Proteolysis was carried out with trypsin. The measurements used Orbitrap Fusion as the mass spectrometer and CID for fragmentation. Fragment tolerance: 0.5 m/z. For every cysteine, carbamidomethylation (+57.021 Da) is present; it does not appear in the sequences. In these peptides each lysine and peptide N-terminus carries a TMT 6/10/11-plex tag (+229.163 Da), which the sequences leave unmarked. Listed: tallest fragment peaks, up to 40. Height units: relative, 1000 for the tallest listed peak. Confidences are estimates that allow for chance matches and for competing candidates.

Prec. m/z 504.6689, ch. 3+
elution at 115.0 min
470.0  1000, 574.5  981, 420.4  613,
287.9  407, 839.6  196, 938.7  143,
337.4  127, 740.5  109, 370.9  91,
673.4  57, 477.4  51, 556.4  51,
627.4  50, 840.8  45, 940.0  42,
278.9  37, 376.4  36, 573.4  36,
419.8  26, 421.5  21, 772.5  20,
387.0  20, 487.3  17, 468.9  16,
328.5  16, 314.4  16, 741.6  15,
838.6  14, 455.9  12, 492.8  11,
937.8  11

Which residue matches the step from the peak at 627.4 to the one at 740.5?
The observed gap, 113.1, agrees with the residue mass of leucine or isoleucine (L/I), 113.1.

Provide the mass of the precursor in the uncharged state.
Using (m/z − 1.00728) × 3, the mass is 1510.985 Da.

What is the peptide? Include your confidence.
LVNAIVVPTK
ID confidence: very strong

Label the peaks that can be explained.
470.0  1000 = b7++, 574.5  981 = y3, 420.4  613 = b6++,
287.9  407 = y3++, 839.6  196 = b6, 938.7  143 = b7,
337.4  127 = y4++, 740.5  109 = b5, 370.9  91 = b5++,
673.4  57 = y4, 477.4  51 = y2, 556.4  51 = ?,
627.4  50 = b4, 840.8  45 = b6 iso1, 940.0  42 = ?,
278.9  37 = ?, 376.4  36 = y1, 573.4  36 = ?,
419.8  26 = ?, 421.5  21 = ?, 772.5  20 = y5,
387.0  20 = ?, 487.3  17 = ?, 468.9  16 = ?,
328.5  16 = ?, 314.4  16 = ?, 741.6  15 = b5 iso1,
838.6  14 = ?, 455.9  12 = ?, 492.8  11 = ?,
937.8  11 = ?